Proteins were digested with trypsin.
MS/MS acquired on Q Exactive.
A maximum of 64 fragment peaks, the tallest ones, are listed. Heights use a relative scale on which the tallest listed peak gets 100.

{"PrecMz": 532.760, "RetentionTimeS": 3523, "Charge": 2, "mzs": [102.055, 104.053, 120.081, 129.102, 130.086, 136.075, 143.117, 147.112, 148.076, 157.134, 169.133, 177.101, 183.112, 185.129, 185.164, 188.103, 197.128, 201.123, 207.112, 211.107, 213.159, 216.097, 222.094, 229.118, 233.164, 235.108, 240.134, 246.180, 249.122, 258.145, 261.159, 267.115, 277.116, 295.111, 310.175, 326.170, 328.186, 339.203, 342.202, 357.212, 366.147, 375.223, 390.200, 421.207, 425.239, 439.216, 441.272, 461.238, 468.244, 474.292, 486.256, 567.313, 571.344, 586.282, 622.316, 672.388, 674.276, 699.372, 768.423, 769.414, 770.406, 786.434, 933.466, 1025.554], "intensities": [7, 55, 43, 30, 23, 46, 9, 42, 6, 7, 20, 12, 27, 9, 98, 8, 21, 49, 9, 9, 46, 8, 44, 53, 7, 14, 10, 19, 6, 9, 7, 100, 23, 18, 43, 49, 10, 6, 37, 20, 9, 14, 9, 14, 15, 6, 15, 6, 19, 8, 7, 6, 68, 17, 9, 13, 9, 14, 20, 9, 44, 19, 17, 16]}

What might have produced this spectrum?
  MYALFEYK: 0.99

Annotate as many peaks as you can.
267.115 is a2, 104.053 is imm. M, 136.075 is imm. Y, 770.406 is y6, 310.175 is y2, 120.081 is imm. F, 147.112 is y1, 129.102 is y1-H2O, 130.086 is y1-NH3, 295.111 is b2, 586.282 is y4, 933.466 is y7, 421.207 is y3-H2O, 699.372 is y5, 390.200 is internal-LFE, 366.147 is b3, 102.055 is imm. E, 439.216 is y3, 461.238 is internal-ALFE
Another precursor seems to contribute: LVEVISGINTPVEVK (3+, m/z 532.98): 213.159 is b2, 246.180 is y2, 342.202 is b3, 375.223 is y3, 441.272 is b4, 474.292 is y4, 571.344 is y5, 672.388 is y6, 786.434 is y7